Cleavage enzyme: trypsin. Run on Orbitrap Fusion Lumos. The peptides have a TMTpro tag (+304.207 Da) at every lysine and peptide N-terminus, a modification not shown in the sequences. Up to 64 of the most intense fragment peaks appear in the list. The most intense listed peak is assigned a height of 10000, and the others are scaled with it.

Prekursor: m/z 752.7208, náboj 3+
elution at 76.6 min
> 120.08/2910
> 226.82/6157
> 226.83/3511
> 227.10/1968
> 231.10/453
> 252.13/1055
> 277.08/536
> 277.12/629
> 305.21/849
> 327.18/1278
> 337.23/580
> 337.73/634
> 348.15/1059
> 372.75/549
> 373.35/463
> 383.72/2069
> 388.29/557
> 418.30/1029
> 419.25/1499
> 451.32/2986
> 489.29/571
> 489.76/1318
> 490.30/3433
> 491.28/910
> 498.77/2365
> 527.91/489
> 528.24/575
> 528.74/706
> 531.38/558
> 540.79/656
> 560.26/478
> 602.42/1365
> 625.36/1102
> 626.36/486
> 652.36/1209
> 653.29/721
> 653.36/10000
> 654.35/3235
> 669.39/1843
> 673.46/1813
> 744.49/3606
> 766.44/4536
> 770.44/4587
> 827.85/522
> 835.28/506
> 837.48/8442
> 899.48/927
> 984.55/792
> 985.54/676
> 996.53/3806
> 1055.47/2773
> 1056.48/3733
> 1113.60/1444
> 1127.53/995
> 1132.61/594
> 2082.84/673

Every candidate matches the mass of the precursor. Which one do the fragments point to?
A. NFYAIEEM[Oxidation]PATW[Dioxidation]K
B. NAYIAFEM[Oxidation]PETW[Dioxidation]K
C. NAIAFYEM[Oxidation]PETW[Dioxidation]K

Candidate B, NAYIAFEM[Oxidation]PETW[Dioxidation]K. Matched b and y fragment ions: 3 for A, 12 for B and 9 for C.

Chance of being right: 90%
Peaks accounted for:
120.08: immonium F
227.10: internal PE
231.10: internal ET
277.08: internal EM[Oxidation]
277.12: internal FE
305.21: intact tag
348.15: internal AFE
451.32: y1
489.76: y5-H2O^2+
490.30: b2
498.77: y5^2+
625.36: a3
652.36: y2-NH3
653.36: b3
669.39: y2
766.44: b4
770.44: y3
837.48: b5
899.48: y4
984.55: b6
996.53: y5
1113.60: b7